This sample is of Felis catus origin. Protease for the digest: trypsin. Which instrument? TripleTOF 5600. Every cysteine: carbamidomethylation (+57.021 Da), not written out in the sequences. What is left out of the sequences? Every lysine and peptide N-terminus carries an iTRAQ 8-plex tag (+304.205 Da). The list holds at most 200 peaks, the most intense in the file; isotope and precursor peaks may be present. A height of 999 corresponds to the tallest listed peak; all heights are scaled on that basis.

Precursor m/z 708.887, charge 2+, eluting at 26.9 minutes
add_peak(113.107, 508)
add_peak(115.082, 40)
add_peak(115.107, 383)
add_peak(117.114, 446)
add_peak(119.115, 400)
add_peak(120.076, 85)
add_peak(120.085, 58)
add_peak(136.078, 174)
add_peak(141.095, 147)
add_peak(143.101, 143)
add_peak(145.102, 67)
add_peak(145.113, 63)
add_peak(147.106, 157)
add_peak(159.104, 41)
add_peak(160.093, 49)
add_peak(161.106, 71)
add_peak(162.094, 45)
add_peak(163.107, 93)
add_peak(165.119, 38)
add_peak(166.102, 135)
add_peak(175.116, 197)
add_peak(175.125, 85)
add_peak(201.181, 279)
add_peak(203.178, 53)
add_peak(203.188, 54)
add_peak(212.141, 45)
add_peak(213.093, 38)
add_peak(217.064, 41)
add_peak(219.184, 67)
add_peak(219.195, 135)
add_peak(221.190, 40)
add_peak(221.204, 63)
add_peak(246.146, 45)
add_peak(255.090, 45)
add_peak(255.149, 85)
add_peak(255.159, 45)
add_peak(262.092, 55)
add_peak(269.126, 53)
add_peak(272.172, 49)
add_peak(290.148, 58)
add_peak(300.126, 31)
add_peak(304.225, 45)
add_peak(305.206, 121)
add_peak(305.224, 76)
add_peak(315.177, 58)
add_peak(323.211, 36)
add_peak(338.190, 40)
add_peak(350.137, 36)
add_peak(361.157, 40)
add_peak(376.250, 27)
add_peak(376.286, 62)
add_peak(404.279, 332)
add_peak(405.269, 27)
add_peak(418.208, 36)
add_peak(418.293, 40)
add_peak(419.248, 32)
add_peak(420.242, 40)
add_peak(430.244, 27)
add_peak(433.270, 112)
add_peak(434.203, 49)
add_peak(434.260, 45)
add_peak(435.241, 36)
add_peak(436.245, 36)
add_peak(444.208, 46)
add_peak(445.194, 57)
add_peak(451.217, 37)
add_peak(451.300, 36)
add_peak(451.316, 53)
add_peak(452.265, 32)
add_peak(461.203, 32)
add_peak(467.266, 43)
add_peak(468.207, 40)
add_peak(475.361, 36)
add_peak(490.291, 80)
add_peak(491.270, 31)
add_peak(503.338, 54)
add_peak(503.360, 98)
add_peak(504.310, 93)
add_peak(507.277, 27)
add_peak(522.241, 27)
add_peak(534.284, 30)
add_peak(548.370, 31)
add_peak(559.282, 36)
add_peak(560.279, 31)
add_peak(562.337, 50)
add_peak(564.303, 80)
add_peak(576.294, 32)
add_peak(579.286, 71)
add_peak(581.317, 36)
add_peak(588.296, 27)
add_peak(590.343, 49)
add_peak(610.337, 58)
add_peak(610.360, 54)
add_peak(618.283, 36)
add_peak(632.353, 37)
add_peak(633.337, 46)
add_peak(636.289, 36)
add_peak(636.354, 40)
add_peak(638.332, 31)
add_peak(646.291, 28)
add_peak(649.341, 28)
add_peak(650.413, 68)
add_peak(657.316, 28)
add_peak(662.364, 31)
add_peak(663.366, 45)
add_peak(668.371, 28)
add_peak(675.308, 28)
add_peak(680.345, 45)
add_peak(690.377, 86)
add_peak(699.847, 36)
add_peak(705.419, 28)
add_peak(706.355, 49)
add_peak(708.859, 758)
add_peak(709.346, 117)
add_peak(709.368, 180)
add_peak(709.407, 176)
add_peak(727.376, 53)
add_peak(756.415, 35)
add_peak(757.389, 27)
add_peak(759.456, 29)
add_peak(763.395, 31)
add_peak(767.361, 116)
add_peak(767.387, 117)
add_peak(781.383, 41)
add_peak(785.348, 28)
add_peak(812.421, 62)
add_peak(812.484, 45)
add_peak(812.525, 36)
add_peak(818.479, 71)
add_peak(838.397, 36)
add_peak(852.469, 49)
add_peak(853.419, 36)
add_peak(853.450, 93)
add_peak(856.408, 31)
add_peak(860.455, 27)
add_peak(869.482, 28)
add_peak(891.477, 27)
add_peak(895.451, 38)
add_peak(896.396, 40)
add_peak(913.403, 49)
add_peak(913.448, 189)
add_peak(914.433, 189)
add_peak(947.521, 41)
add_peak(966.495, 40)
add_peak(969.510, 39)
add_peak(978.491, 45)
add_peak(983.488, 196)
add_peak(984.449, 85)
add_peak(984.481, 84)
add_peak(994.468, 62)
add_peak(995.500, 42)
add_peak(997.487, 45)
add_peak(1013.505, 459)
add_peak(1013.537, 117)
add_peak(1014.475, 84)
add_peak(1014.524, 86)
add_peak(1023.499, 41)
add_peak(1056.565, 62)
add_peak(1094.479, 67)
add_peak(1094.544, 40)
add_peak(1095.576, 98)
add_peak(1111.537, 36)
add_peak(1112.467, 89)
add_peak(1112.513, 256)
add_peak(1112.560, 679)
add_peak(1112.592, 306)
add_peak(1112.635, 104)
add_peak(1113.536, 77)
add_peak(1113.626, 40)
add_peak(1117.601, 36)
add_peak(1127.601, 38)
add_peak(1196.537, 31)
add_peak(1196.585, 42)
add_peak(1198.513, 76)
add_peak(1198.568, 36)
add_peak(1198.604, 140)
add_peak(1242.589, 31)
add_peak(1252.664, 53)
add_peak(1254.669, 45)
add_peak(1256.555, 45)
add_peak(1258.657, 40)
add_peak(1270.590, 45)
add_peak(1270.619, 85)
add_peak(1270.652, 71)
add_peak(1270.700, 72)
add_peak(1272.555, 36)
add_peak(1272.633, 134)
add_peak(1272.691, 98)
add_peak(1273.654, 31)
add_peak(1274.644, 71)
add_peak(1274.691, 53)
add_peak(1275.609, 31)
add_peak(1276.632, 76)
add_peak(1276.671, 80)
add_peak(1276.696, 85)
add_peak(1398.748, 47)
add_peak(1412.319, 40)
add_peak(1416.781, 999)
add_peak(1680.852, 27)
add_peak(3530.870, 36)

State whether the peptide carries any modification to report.
Nope.

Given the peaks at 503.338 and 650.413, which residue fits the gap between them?
Between the peaks lies a gap of 147.075, matching phenylalanine (F), for which the residue mass is 147.068.

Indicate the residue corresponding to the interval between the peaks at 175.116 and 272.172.
Observed difference: 97.056. Matching residue: proline (P). Residue mass: 97.053.

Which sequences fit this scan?
VVFSTGSYPR (probable)

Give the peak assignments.
113.107 tag reporter, 115.107 tag reporter, 117.114 tag reporter, 119.115 tag reporter, 136.078 imm. Y, 175.116 y1, 255.149 y2-NH3, 272.172 y2, 290.148 y5(2+), 376.286 a1, 404.279 b1, 418.208 y3-NH3, 435.241 y3, 475.361 a2, 503.338 b2, 579.286 y5, 650.413 b3, 680.345 y6, 767.361 y7, 914.433 y8, 995.500 y9-H2O, 1013.505 y9, 1127.601 b8-H2O, 1416.781 precursor